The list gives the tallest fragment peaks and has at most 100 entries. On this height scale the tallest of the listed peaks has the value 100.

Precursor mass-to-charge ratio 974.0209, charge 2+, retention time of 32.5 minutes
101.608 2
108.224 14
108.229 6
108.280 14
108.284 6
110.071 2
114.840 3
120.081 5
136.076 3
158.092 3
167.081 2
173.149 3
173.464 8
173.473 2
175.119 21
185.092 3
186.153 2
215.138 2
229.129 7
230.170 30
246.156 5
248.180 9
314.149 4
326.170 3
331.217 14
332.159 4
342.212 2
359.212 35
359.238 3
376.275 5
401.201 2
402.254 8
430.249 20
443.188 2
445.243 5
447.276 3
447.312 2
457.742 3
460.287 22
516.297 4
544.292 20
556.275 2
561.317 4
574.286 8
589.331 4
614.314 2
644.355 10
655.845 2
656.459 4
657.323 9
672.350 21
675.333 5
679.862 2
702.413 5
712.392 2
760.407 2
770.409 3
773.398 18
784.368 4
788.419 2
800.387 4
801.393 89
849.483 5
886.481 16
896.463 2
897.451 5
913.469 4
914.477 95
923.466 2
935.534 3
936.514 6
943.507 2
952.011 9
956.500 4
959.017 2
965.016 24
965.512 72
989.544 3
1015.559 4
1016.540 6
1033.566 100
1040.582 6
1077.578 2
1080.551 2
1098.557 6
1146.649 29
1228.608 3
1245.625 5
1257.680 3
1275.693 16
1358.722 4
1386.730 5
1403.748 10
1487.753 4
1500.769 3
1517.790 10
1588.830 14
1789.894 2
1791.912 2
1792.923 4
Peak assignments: 175.119 (y1+), 246.156 (y2+), 359.238 (y3+), 460.287 (y4+), 589.331 (y5+), 702.413 (y6+), 849.483 (y7+), 936.514 (y8+), 1033.566 (y9+), 1146.649 (y10+), 1275.693 (y11+), 1403.748 (y12+), 1517.790 (y13+), 359.212 (b1+), 430.249 (b2+), 544.292 (b3+), 672.350 (b4+), 801.393 (b5+), 914.477 (b6+), 1098.557 (b8+), 1245.625 (b9+), 1358.722 (b10+), 1487.753 (b11+), 158.092 (y1-NH3+), 229.129 (y2-NH3+), 342.212 (y3-NH3+), 1015.559 (y9-H2O+), 1016.540 (y9-NH3+), 1257.680 (y11-H2O+), 1386.730 (y12-NH3+), 1500.769 (y13-NH3+), 784.368 (b5-NH3+), 896.463 (b6-H2O+), 897.451 (b6-NH3+), 1080.551 (b8-H2O+), 1228.608 (b9-NH3+), 331.217 (a1+), 402.254 (a2+), 516.297 (a3+), 644.355 (a4+), 773.398 (a5+), 886.481 (a6+), 965.016 (precursor-H2O++), 965.512 (precursor-NH3++), 167.081 (PS-H2O internal), 185.092 (PS internal), 215.138 (TI internal), 314.149 (PSF-H2O internal), 332.159 (PSF internal), 443.188 (ANQE internal), 445.243 (IPSF internal), 574.286 (PSFLE internal), 675.333 (PSFLET internal), 120.081 (F immonium), 230.170 (cleaved tag)
Possible identities:
- [+229.1629]-EANQEIPSFLETIAR (very strong, 99%)
Mods: a TMT 6/10/11-plex tag on the N-terminus; Theoretical neutral mass: 1946.0312 Da; Matched intensity: 81%; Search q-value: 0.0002; Protein's organism: Chaetomium thermophilum

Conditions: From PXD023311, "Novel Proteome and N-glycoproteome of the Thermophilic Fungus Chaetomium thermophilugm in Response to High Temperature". Sample: Thermochaetoides thermophila. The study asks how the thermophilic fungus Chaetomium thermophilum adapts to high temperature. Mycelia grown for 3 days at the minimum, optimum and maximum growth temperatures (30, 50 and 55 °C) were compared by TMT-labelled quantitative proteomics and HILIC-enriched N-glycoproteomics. Conditions of this sample: strain: CGMCC 3.17990; material: mycelium; medium: CCM medium; time: 3 days growth; temperature: 30, 50 and 55 °C mixed in one TMT set; fraction: 15. The protease here was trypsin. Mass spectrometer Q Exactive Plus, fragmentation HCD.